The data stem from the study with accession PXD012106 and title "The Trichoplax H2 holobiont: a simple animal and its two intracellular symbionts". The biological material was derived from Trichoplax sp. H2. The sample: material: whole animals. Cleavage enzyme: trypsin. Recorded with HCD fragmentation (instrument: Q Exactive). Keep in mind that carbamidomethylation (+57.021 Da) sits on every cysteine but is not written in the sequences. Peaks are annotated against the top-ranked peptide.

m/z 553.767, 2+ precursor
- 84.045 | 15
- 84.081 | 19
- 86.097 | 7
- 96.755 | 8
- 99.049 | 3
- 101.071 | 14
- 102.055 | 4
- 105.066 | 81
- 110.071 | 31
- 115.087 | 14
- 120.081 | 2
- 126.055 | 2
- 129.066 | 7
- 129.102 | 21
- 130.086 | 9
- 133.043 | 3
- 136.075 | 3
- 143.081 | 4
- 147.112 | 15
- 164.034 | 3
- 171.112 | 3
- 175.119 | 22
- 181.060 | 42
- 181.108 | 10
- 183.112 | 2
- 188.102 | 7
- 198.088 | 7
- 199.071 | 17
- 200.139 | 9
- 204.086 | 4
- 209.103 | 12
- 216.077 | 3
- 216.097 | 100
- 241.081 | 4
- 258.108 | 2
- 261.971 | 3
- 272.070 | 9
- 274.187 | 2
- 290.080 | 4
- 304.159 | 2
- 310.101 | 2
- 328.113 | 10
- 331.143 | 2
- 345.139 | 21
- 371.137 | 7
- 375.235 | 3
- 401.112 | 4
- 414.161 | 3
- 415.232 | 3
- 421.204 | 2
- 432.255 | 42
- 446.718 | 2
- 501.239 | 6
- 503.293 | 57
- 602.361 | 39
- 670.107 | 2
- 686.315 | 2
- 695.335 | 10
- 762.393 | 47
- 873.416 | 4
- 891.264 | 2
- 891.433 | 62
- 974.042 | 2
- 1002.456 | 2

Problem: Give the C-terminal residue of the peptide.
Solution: Arginine, R.

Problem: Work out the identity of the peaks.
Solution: y(1) +R at 175.119 | y(2) +V at 274.187 | y(3) +T at 375.235 | y(4) +G at 432.255 | y(5) +A at 503.293 | y(6) +V at 602.361 | y(7) +C at 762.393 | y(8) +E at 891.433 | b(2) +SQ at 216.097 | b(3) +E at 345.139 | y(4)-17 at 415.232 | y(8)-18 at 873.416 | y(9)-17 at 1002.456 | y(9)-18^2 at 501.239 | b(2)-18 at 198.088 | b(2)-17 at 199.071 | b(3)-17 at 328.113 | a(2) at 188.102 | AG internal at 129.066 | VA internal at 171.112 | QE internal at 258.108 | EC-18 internal at 272.070 | EC internal at 290.080 | CVA internal at 331.143 | imm E-18 at 84.045 | imm Q at 101.071 | imm E at 102.055 | imm C(cam) at 133.043

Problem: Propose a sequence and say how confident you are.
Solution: SQECVAGTVR
Chance of being right: 0.99

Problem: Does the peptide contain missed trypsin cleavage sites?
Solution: Zero missed sites.

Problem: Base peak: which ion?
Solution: m/z 216.097 is due to b(2), that is, the first 2 residues (SQ), charge 1+.